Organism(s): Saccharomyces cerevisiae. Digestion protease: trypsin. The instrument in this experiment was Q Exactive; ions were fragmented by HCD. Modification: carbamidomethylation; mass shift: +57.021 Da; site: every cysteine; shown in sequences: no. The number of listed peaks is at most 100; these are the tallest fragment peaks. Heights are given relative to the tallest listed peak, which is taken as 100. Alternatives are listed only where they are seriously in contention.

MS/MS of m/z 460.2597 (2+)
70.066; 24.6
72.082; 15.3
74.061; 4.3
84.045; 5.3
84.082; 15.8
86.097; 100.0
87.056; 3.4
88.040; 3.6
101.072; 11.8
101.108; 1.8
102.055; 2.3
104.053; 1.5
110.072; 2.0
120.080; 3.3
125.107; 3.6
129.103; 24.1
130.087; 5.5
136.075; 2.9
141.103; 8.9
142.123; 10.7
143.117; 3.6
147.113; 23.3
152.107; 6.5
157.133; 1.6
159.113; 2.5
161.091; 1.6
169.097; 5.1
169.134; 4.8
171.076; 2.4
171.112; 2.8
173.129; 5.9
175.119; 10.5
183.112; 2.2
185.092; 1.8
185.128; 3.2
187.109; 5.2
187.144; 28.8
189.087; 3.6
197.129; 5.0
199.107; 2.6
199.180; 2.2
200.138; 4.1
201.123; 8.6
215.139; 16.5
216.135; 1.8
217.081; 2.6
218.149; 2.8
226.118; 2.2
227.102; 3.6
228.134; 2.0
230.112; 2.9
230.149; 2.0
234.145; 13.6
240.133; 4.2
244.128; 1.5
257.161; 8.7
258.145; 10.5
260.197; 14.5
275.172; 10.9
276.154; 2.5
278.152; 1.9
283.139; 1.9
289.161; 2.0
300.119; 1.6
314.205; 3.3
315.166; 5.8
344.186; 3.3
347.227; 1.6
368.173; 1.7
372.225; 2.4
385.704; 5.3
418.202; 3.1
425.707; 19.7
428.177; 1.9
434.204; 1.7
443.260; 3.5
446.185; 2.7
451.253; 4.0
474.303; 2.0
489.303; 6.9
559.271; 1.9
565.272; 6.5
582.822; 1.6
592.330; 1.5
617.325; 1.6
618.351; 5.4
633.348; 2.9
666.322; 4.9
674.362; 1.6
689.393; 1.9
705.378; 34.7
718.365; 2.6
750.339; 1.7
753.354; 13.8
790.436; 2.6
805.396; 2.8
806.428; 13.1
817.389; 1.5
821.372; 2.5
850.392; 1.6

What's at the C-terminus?
Lysine, K.

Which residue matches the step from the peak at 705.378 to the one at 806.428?
Observed difference: 101.050. Matching residue: threonine (T). Residue mass: 101.048.

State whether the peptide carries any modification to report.
None.

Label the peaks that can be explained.
147.113 -> y1 +K, 260.197 -> y2 +L, 489.303 -> y4 +TQ, 618.351 -> y5 +E, 705.378 -> y6 +S, 806.428 -> y7 +T, 215.139 -> b2 +LT, 129.103 -> y1-H2O, 130.087 -> y1-NH3, 344.186 -> y6-H2O(2+), 197.129 -> b2-H2O, 187.144 -> a2, 451.253 -> prec-H2O(2+), 446.185 -> int. SETQ, 74.061 -> imm T, 84.045 -> imm E-H2O, 84.082 -> imm K-NH3, 86.097 -> imm L/I, 101.072 -> imm Q, 101.108 -> imm K, 102.055 -> imm E

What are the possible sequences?
* LTSETQLK (99%)

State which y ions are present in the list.
y1, y2, y4, y5, y6 and y7.